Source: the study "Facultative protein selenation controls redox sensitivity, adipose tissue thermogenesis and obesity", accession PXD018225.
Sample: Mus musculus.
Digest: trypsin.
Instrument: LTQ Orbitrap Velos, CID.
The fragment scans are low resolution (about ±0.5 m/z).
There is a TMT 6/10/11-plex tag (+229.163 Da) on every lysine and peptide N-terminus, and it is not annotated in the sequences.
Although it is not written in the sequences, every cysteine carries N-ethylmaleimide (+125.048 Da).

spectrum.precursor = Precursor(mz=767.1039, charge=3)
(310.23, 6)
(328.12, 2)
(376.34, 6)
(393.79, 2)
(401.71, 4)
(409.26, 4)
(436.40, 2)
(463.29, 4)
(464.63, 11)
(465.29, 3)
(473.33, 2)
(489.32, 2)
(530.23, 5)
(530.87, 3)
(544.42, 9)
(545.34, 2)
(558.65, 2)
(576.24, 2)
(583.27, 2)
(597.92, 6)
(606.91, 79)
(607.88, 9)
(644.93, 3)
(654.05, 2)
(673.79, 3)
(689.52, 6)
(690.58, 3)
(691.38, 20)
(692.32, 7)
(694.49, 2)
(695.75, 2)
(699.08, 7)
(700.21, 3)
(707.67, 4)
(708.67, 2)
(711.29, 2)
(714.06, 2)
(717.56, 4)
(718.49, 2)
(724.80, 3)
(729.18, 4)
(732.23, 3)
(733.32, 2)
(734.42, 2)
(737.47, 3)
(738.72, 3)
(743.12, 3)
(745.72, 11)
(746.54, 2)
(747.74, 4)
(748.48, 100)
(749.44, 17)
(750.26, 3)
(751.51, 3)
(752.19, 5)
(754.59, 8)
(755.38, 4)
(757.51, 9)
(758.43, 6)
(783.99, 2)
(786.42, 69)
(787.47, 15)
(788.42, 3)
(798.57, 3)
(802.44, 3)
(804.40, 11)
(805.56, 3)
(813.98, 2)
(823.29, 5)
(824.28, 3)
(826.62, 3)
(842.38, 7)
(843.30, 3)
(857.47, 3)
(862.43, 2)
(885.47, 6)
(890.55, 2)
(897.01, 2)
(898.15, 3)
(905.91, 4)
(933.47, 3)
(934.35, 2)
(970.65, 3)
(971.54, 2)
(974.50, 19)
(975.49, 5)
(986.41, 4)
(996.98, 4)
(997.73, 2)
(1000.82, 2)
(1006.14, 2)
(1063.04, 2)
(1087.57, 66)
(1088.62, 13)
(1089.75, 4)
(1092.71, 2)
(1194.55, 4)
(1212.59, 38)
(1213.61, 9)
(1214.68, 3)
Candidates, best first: {"IAQFLS[Formyl]GIPETVPLSTVNR": "very likely, 85%"}
Chemical formula: C101[13C]4H172N25[15N]O31
Calculated monoisotopic mass: 2298.2786 Da
Precursor mass error: +4.9 ppm
Intensity explained: 57%
Neutral mass: 2298.290 Da
Order not fixed by the main ion series: I1-L5, S6-G7, P9-T11, P13-L14, T16-R19
Peak identities: y4+ at 489.32, b8++ at 544.42, y5+ at 576.24, y11++ at 606.91, b12-H2O++ at 748.48, b12++ at 757.51, y7+ at 786.42, y7+ 13C at 787.47, b5+ at 802.44, y8+ at 885.47, b7+ at 974.50, b7+ 13C at 975.49, b8+ at 1087.57, b8+ 13C at 1088.62, y11+ at 1212.59, y11+ 13C at 1213.61